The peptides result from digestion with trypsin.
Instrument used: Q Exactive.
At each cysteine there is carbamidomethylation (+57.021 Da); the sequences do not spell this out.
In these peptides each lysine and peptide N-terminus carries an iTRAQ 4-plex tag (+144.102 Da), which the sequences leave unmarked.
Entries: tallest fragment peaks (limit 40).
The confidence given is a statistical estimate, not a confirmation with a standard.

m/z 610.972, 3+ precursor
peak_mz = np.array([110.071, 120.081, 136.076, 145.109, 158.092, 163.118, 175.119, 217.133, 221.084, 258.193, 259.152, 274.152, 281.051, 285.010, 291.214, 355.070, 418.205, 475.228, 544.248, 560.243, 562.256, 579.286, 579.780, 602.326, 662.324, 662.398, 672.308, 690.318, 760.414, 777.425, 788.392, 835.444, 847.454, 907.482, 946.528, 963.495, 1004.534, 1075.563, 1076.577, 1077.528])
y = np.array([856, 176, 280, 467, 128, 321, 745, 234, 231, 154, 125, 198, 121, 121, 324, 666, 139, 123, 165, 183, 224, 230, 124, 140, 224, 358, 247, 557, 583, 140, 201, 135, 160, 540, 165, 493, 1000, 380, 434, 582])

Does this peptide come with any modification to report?
Negative.

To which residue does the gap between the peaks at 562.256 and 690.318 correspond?
Taking the difference yields 128.062, in agreement with glutamine (Q), residue mass 128.059.

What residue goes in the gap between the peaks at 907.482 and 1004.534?
A gap of 97.052 fits proline (P), residue mass 97.053.

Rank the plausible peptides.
{"SGEGSQHPFGAMNIVR": "99%"}

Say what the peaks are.
110.071: imm(H)
120.081: imm(F)
145.109: whole tag
158.092: y1-NH3
175.119: y1
418.205: b3
475.228: b4
544.248: b5-H2O
562.256: b5
662.324: a6
672.308: b6-H2O
690.318: b6
760.414: y7
907.482: y8
1004.534: y9

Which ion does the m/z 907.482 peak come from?
That peak, m/z 907.482, is y8: the last 8 residues (FGAMNIVR), charge 1+.

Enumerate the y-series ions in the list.
y1, y7, y8 and y9.

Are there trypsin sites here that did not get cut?
No site was missed.